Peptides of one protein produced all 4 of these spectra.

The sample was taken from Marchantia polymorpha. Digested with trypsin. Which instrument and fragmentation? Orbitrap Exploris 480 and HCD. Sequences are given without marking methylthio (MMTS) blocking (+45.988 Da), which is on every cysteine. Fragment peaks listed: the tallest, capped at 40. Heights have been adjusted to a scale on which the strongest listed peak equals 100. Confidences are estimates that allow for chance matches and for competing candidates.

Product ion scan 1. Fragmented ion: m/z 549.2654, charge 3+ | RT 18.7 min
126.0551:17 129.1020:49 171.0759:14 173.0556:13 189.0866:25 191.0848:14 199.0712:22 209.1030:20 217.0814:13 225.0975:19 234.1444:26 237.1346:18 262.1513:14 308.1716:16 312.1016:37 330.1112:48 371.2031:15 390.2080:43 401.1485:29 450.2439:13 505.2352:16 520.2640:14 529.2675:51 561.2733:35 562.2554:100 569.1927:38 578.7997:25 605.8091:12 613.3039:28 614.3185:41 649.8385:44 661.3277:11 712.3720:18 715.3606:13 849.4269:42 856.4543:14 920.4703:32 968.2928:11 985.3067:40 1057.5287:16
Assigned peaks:
234.1444 → y(2) +SK
371.2031 → y(3) +H
613.3039 → y(5) +NQ
712.3720 → y(6) +V
849.4269 → y(7) +H
920.4703 → y(8) +A
1057.5287 → y(9) +H
529.2675 → y(9)(2+)
578.7997 → y(10)(2+) +V
614.3185 → y(11)(2+) +A
649.8385 → y(12)(2+) +A
715.3606 → y(13)(2+) +M
217.0814 → b(2) +ES
129.1020 → y(1)-H2O
520.2640 → y(9)-H2O(2+)
605.8091 → y(11)-NH3(2+)
199.0712 → b(2)-H2O
330.1112 → b(3)-H2O
401.1485 → b(4)-H2O
189.0866 → a(2)
209.1030 → int(HA)
225.0975 → int(HS)
237.1346 → int(VH)
308.1716 → int(AVH)
Match: ESMAAVHAHVNQHSK
Estimated confidence: 0.99

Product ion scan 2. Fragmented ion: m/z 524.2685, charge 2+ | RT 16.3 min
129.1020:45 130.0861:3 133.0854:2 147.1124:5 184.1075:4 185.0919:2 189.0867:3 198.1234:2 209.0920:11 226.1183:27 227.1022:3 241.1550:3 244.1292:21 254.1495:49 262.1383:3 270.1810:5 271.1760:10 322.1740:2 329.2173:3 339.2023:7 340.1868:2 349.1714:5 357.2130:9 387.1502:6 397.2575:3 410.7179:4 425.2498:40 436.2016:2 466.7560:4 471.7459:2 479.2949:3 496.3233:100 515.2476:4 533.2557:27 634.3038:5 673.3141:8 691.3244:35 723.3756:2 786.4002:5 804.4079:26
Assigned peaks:
147.1124 → y(1) +K
262.1383 → y(2) +D
349.1714 → y(3) +S
436.2016 → y(4) +S
533.2557 → y(5) +P
634.3038 → y(6) +T
691.3244 → y(7) +G
804.4079 → y(8) +I
466.7560 → y(9)(2+) +K
244.1292 → b(2) +DK
357.2130 → b(3) +I
786.4002 → b(8)
129.1020 → y(1)-H2O
130.0861 → y(1)-NH3
515.2476 → y(5)-H2O
673.3141 → y(7)-H2O
226.1183 → b(2)-H2O
227.1022 → b(2)-NH3
339.2023 → b(3)-H2O
340.1868 → b(3)-NH3
329.2173 → a(3)
185.0919 → int(PS)
387.1502 → int(PSSD)
Match: DKIGTPSSDK
Estimated confidence: 0.99

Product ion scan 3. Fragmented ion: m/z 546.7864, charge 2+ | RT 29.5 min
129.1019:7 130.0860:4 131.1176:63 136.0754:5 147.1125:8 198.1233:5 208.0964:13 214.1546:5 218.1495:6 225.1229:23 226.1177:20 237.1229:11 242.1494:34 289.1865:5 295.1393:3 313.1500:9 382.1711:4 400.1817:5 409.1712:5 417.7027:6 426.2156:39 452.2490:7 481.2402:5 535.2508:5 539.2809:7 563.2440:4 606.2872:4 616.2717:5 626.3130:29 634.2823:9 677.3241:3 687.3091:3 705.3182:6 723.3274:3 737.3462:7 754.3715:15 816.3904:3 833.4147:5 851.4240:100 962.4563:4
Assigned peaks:
147.1125 → y(1) +K
218.1495 → y(2) +A
289.1865 → y(3) +A
452.2490 → y(4) +Y
539.2809 → y(5) +S
626.3130 → y(6) +S
754.3715 → y(7) +Q
851.4240 → y(8) +P
426.2156 → y(8)(2+)
242.1494 → b(2) +LQ
129.1019 → y(1)-H2O
130.0860 → y(1)-NH3
737.3462 → y(7)-NH3
833.4147 → y(8)-H2O
417.7027 → y(8)-NH3(2+)
962.4563 → y(9)-NH3
481.2402 → y(9)-H2O(2+)
225.1229 → b(2)-NH3
214.1546 → a(2)
198.1233 → int(QP-CO)
226.1177 → int(QP)
295.1393 → int(PQS-H2O)
313.1500 → int(PQS)
400.1817 → int(PQSS)
409.1712 → int(SSYA)
563.2440 → int(PQSSY)
634.2823 → int(PQSSYA)
136.0754 → imm Y
Match: LQPQSSYAAK
Estimated confidence: 0.99

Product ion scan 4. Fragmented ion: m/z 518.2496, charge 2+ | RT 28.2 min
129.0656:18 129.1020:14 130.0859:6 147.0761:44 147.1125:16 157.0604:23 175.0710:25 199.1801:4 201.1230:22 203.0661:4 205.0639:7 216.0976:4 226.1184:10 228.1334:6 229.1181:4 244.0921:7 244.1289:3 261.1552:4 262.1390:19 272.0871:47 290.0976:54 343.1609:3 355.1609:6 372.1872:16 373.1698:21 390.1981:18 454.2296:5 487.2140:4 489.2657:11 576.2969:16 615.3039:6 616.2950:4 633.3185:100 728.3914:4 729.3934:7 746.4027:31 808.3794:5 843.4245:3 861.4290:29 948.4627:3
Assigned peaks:
147.1125 → y(1) +K
262.1390 → y(2) +D
390.1981 → y(3) +Q
489.2657 → y(4) +V
576.2969 → y(5) +S
633.3185 → y(6) +G
746.4027 → y(7) +L
861.4290 → y(8) +D
948.4627 → y(9) +S
175.0710 → b(2) +SS
290.0976 → b(3) +D
129.1020 → y(1)-H2O
130.0859 → y(1)-NH3
244.1289 → y(2)-H2O
372.1872 → y(3)-H2O
373.1698 → y(3)-NH3
615.3039 → y(6)-H2O
616.2950 → y(6)-NH3
728.3914 → y(7)-H2O
843.4245 → y(8)-H2O
157.0604 → b(2)-H2O
272.0871 → b(3)-H2O
147.0761 → a(2)
201.1230 → int(DL-CO)
203.0661 → int(SD)
216.0976 → int(QD-CO)
228.1334 → int(VQ)
229.1181 → int(DL)
244.0921 → int(QD)
343.1609 → int(VQD)
Match: SSDLGSVQDK
Estimated confidence: 0.99

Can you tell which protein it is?
NPH3 domain-containing protein (Mp_5g17270, A0AAF6BJA3).

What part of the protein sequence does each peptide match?
SSDLGSVQDK (351-360), DKIGTPSSDK (464-473), LQPQSSYAAK (474-483), ESMAAVHAHVNQHSK (870-884).

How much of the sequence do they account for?
45 of 1016 residues (4%).